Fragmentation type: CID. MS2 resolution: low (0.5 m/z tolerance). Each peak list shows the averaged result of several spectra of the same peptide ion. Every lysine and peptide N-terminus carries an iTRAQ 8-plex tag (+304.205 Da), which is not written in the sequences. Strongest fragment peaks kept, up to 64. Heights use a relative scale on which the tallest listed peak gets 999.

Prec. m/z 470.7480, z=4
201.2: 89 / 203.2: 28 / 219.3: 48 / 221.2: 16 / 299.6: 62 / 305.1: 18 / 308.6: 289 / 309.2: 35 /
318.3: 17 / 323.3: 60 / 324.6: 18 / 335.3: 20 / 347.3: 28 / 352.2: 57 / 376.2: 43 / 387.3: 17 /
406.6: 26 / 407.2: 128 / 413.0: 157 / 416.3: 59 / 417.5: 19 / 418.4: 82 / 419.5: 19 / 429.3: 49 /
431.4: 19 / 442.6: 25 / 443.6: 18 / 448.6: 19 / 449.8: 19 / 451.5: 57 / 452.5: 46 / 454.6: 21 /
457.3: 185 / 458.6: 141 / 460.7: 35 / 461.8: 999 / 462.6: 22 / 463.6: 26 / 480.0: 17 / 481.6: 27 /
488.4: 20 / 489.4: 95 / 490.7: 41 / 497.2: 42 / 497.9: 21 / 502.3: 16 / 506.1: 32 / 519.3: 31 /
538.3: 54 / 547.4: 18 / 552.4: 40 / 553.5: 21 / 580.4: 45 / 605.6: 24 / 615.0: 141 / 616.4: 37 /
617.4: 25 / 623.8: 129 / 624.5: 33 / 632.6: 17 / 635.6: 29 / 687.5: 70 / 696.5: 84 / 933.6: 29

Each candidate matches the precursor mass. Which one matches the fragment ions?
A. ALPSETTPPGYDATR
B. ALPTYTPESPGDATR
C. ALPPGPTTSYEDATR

Result: B, ALPTYTPESPGDATR. Counting the matched b and y ions gives 5 for A, 11 for B and 5 for C.

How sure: confident
Peak identities:
308.6: y6 2+
623.8: b9-H2O 2+
489.4: b2
696.5: y13 2+
352.2: y7 2+
376.2: b1
616.4: y6
519.3: y5
933.6: b6-H2O
347.3: y3